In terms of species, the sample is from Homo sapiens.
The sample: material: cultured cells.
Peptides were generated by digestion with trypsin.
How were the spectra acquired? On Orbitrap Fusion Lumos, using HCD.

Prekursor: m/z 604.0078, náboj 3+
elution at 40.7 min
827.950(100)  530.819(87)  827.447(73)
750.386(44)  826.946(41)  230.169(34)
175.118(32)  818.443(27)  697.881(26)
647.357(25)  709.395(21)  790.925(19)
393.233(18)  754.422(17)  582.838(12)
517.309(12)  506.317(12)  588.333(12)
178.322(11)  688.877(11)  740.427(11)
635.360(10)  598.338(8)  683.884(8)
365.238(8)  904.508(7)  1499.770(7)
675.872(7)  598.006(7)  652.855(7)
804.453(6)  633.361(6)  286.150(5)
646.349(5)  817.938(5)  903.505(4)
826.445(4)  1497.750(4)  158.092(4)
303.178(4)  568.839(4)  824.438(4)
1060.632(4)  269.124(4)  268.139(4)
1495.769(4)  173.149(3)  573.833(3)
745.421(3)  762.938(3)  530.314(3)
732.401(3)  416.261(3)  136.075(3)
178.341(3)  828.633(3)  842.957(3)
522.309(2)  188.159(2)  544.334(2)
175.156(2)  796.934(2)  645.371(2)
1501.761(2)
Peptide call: (tmt)-YLEN(deam)GK(tmt)ETLQR
P(correct): 99%
Could also be: -
Chemical formula: C74[13C]8H134N18[15N]2O25 | Calculated monoisotopic mass: 1809.0038 Da | Cleavages seen: 9 of 10
Fragment ions: 175.118 = y1; 303.178 = y2; 416.261 = y3; 517.309 = y4; 646.349 = y5; 1060.632 = y7; 530.819 = y7^2+; 588.333 = y8^2+; 652.855 = y9^2+; 709.395 = y10^2+; 393.233 = b1; 506.317 = b2; 635.360 = b3; 750.386 = b4; 582.838 = b6^2+; 647.357 = b7^2+; 697.881 = b8^2+; 754.422 = b9^2+; 158.092 = y1-17; 286.150 = y2-17; 522.309 = y7-17^2+; 573.833 = b6-18^2+; 688.877 = b8-18^2+; 745.421 = b9-18^2+; 365.238 = a1; 598.006 = prec-18^3+; 598.338 = prec-17^3+; 530.314 = internal N(deam)GK(tmt); 136.075 = imm Y; 230.169 = tag ion